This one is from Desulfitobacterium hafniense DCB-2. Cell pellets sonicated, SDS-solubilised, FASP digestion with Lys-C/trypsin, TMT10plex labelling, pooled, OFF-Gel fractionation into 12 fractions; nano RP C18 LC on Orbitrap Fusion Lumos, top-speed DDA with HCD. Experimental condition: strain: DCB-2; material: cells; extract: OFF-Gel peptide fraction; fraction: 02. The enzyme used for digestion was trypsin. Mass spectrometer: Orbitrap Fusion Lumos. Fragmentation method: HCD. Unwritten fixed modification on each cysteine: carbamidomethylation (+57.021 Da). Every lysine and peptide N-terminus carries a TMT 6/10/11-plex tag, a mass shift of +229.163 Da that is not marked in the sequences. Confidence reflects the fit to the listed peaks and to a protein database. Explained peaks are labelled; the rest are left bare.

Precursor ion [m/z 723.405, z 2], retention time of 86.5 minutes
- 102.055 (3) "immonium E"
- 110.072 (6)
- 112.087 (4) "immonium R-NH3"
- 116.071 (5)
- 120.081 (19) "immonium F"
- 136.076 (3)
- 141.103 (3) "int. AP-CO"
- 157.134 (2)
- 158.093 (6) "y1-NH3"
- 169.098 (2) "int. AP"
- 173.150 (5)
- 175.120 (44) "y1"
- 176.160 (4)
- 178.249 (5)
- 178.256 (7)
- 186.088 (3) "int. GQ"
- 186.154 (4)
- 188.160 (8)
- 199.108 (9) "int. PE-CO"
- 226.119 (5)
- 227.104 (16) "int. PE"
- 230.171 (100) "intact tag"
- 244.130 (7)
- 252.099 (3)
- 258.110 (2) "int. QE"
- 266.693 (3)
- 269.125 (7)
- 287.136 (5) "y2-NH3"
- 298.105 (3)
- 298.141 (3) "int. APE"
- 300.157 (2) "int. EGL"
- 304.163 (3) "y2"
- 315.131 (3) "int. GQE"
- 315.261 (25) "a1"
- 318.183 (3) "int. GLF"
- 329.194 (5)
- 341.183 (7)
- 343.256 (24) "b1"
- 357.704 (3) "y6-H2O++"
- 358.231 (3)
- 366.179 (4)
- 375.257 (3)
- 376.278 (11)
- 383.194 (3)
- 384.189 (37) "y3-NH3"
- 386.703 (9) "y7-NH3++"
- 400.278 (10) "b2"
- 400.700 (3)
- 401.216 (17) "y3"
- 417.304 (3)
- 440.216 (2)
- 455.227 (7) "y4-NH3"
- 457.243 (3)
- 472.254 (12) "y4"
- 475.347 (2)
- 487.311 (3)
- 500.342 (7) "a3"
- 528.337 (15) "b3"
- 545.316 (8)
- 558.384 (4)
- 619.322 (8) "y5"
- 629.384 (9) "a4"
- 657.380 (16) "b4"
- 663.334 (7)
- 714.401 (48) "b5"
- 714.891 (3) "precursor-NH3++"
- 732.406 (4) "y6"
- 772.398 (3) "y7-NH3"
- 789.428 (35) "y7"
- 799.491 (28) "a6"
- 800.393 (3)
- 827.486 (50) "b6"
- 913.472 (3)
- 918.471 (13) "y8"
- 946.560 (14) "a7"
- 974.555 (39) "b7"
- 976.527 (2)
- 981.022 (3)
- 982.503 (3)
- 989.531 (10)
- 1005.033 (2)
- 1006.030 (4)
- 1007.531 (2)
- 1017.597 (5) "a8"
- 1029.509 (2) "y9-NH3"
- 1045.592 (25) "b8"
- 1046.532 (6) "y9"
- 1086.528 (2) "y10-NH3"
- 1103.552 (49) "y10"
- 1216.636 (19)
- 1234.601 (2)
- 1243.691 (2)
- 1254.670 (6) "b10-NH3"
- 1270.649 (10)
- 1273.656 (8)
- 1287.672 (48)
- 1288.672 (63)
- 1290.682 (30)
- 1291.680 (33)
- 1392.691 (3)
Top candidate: LGQEGLFAPER
Est. probability: 0.99
Explained intensity: 66%
Protein match: Exodeoxyribonuclease 7 large subunit (xseA, Q24V00)
Location: 122-132
Protein's organism: Desulfitobacterium hafniense